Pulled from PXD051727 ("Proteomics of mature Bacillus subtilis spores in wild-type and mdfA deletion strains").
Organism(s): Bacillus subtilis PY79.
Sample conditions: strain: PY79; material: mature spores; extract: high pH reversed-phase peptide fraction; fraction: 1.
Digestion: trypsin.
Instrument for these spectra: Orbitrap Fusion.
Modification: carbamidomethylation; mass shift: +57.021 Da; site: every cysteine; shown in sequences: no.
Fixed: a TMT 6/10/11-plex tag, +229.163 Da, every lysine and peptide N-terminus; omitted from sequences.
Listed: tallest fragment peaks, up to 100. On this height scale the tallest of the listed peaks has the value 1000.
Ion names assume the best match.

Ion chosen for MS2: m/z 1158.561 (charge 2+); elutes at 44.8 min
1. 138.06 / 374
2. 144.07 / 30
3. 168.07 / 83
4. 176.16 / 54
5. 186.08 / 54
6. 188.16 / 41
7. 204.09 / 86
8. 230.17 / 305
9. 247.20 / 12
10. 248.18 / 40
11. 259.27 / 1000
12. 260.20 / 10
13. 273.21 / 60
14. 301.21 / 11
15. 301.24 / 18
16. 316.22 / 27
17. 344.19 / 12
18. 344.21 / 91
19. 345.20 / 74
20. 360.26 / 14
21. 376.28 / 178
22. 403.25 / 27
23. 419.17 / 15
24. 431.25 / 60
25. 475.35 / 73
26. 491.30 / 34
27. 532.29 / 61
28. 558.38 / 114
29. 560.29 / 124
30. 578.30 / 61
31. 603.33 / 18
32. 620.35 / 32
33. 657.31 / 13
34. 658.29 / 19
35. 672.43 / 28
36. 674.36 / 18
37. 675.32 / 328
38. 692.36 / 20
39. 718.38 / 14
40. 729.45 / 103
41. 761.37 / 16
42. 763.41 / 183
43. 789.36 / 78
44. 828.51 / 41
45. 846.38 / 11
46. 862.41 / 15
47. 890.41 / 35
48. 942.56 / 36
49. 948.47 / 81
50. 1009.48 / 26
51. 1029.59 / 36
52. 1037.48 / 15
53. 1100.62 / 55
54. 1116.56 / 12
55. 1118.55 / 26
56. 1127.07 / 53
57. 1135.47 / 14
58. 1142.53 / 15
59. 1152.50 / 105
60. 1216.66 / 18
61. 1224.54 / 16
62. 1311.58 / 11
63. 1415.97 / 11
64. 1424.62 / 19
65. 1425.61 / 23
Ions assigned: [(230.17, "tag ion"), (316.22, "a1"), (344.21, "b1"), (376.28, "y1"), (403.25, "a2"), (431.25, "b2"), (475.35, "y2"), (532.29, "a3"), (558.38, "y3-CH4SO"), (560.29, "b3"), (657.31, "b4-H2O"), (658.29, "b4-NH3"), (672.43, "y4-CH4SO"), (675.32, "b4"), (729.45, "y5-CH4SO"), (761.37, "a5"), (789.36, "b5"), (828.51, "y6-CH4SO"), (862.41, "a6"), (890.41, "b6"), (942.56, "y7-CH4SO"), (1009.48, "a7"), (1029.59, "y8-CH4SO"), (1037.48, "b7"), (1100.62, "y9-CH4SO"), (1135.47, "b8-NH3"), (1152.50, "b8"), (1424.62, "b11"), (1425.61, "b11 M+1")]
Best hit: NSEN[Deamidated]NTFDASNVGNM[Oxidation]VK
Assignment confidence: 0.98
Modified residues: deamidation on N4 and oxidation on M15
Formula: C90[13C]8H156N24[15N]2O36S
Calculated mass: 2315.1105 Da
Share of listed intensity explained: 44%
Protein match: Uncharacterized protein YhcM (yhcM, P54597)
Position in protein: 45-61
Taxon: Bacillus subtilis
Observed mass: 2315.107 Da